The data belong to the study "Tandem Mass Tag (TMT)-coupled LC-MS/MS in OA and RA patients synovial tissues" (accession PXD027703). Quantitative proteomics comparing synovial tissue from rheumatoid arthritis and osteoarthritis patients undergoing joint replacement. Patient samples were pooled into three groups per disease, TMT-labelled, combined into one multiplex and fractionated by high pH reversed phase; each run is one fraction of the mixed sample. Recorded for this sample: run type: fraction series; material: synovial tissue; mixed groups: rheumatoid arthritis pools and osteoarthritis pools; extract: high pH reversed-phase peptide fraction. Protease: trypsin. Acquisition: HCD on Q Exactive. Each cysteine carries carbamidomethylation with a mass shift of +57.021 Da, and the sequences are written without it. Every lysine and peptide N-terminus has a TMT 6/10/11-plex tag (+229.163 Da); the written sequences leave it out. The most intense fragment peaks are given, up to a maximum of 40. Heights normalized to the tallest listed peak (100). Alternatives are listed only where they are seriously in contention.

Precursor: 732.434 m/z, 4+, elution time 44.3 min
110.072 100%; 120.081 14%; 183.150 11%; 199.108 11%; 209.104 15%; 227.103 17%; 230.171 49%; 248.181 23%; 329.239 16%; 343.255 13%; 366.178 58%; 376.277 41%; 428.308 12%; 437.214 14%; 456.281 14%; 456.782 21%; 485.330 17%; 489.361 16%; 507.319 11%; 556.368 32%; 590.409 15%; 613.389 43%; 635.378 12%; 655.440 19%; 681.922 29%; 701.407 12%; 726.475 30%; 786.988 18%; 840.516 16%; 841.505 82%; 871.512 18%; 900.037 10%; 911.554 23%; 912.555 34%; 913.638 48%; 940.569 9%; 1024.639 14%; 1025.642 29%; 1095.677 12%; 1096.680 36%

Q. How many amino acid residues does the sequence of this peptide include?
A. 24 residues long.

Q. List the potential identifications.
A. IAAAGLDVTSPEPLPTNHPLLTLK
Assignment confidence: near certain, 99%

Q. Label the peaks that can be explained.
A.
* 110.072 = H immonium
* 199.108 = internal PT
* 227.103 = internal PE
* 230.171 = tag ion
* 343.255 = b(1)
* 376.277 = y(1)
* 485.330 = b(3)
* 489.361 = y(2)
* 556.368 = b(4)
* 590.409 = y(3)
* 613.389 = b(5)
* 681.922 = y(10)++
* 726.475 = b(6)
* 786.988 = y(12)++
* 841.505 = b(7)
* 900.037 = y(14)++
* 913.638 = y(6)
* 940.569 = b(8)